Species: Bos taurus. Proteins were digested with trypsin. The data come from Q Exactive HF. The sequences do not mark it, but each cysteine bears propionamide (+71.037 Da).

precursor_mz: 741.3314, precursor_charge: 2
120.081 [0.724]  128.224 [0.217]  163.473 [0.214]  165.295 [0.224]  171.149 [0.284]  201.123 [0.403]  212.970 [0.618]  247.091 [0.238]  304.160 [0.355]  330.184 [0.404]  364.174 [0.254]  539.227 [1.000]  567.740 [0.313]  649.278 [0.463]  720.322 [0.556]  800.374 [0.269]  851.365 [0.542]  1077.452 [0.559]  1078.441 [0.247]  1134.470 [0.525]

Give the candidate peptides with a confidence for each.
{"ISFGPEMASEEER": "99%"}

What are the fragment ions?
  539.227 y9++
  120.081 imm F
  1077.452 y9
  720.322 y6
  851.365 y7
  1134.470 y10
  649.278 y5
  330.184 b3-H2O
  201.123 b2
  304.160 y2
  567.740 y10++

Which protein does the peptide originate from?
Ribosyldihydronicotinamide dehydrogenase [quinone] (NQO2, Q3SZT2), residues 189 to 201.

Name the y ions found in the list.
y2, y5, y6, y7, y9 and y10.

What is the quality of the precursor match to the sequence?
That is an error of -1.5 ppm, since the calculated m/z is 741.3325.